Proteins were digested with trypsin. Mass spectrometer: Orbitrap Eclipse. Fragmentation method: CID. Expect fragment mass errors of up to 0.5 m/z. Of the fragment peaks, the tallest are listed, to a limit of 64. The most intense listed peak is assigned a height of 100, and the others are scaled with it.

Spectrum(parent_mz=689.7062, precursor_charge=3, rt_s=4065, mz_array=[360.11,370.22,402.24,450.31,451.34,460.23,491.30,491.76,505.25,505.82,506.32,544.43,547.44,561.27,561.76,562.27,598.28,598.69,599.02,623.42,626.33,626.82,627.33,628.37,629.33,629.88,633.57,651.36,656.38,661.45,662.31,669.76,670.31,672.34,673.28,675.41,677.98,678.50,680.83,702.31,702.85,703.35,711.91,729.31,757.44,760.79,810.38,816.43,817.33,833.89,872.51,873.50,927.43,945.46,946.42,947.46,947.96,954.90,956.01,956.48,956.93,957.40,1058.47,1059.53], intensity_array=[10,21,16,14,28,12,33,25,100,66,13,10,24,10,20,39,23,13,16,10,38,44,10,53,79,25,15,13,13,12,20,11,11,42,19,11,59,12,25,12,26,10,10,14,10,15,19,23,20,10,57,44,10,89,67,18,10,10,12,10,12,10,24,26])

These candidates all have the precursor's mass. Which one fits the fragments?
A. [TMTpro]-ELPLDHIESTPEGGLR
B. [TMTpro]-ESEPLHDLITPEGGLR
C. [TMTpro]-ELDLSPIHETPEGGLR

Result: A, [TMTpro]-ELPLDHIESTPEGGLR.

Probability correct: 99%
Explained peaks: b_6(2+) at 505.25; y_9 at 945.46; y_9 isotope at 946.42; b_5 at 872.51; y_6 at 628.37; b_8(2+) at 626.82; y_10 at 1058.47; b_2 at 547.44; y_11(2+) at 598.28; y_8 at 816.43; y_4 at 402.24; y_7 at 729.31; b_4 at 757.44